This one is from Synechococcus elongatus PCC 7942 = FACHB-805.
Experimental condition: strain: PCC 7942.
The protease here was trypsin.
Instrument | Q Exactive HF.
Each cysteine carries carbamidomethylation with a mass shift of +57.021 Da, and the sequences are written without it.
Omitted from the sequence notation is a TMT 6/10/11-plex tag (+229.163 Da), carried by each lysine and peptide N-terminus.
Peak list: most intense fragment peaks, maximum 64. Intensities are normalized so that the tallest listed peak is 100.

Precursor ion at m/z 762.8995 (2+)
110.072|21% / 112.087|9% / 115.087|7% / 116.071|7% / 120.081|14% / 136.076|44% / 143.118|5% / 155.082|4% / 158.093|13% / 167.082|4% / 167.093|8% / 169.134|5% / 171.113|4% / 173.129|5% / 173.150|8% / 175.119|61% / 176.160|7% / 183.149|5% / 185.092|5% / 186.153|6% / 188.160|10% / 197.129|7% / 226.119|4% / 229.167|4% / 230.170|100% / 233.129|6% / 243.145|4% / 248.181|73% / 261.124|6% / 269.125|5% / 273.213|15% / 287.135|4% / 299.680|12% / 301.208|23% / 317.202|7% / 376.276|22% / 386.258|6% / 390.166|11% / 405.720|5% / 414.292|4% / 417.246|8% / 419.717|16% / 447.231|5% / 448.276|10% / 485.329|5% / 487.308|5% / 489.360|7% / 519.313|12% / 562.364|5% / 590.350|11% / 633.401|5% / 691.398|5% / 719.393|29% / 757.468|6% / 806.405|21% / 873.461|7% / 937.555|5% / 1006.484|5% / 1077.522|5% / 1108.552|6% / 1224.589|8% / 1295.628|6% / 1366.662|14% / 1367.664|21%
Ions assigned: y1+ at 175.12, y3+ at 417.25, y6+ at 806.41, y8+ at 1006.48, y9+ at 1077.52, y10+ at 1224.59, b1+ at 301.21, b2+ at 448.28, b3+ at 519.31, b4+ at 590.35, b5+ at 719.39, b8+ at 1108.55, y1-NH3+ at 158.09, y2-NH3+ at 287.14, a1+ at 273.21, a5+ at 691.40, internal EPY at 390.17, imm R-NH3 at 112.09, imm F at 120.08, imm Y at 136.08, intact tag at 230.17
Possible peptides:
- AFAAEPYEIER	confident, 99%
Mods: only the fixed ones | Precursor mass error: +1.4 ppm | Matched intensity: 52% | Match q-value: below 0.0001 | Order not shown by the fragments: P6-E8, I9-E10